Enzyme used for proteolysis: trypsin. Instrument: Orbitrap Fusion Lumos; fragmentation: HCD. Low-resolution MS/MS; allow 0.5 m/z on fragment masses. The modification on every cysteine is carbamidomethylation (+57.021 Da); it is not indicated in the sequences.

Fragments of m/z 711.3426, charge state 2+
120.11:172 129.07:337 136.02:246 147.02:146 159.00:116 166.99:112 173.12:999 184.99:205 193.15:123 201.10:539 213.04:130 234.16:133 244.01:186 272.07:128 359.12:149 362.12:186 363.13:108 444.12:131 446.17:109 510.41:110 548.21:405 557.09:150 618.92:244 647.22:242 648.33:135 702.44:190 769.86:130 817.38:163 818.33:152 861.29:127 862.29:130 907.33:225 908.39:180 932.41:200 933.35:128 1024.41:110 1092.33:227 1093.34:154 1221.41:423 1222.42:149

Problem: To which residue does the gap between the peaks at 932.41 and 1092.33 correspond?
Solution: Peak-to-peak difference 159.92; matches cysteine (C) with carbamidomethylation, residue mass 160.03.

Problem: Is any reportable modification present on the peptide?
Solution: No, there is none to report.

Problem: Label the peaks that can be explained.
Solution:
- y1 +K, 147.02
- y2 +S, 234.16
- y4 +GA, 362.12
- y5 +W, 548.21
- y6 +V, 647.22
- y8 +GL, 817.38
- y9 +D, 932.41
- y10 +C, 1092.33
- y11 +E, 1221.41
- b2 +TV, 201.10
- y1-H2O, 129.07
- a2, 173.12
- precursor-H2O(2+), 702.44
- immonium W, 159.00
- y6 isotope, 648.33
- y9 isotope, 933.35
- y10 isotope, 1093.34
- y11 isotope, 1222.42

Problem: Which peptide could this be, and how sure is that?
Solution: TVECDGLVWGASK
Estimated probability: 0.99

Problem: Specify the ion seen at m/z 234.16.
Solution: m/z 234.16: y2, the last 2 residues (SK), charge 1+.

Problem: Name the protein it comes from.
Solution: Elongation factor 1-beta (A0A913X6E9), residues 165 to 177.